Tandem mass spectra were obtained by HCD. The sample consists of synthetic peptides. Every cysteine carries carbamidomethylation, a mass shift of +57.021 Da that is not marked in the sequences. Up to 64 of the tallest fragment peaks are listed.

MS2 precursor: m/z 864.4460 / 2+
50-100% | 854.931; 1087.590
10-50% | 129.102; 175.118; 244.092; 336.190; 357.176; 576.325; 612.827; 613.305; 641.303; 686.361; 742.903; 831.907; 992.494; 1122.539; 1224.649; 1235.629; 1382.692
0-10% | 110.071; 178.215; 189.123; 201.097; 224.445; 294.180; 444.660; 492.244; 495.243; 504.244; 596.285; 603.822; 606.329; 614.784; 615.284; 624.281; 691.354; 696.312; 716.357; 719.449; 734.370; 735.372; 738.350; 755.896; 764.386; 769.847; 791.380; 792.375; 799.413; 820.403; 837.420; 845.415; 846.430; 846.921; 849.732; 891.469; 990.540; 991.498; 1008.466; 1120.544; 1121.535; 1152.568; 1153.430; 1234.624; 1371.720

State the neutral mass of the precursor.
By the relation M = (m/z − 1.00728) × 2, M is 1726.877 Da.

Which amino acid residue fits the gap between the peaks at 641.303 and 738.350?
The gap equals 97.047 and corresponds to proline (P), which has a residue mass of 97.053.

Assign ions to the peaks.
1087.590: y9, 641.303: b5, 1224.649: y10, 357.176: b3, 742.903: y12 2+, 613.305: a5, 612.827: y10 2+, 175.118: y1, 244.092: b2, 576.325: y4, 686.361: y11 2+, 1152.568: b10, 603.822: y10-H2O 2+, 837.420: b7, 504.244: b4, 1371.720: y11, 820.403: b7-NH3, 738.350: b6, 891.469: y7, 990.540: y8, 691.354: y5, 110.071: H immonium, 624.281: b5-NH3

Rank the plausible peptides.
{"NELFHPVSLDCKLR": 0.99}
Likely interfering peptide: ESKFLESLNCQTIR (2+), giving 492.244: b4, 734.370: b6, 791.380: y6, 991.498: y8, 1120.544: y9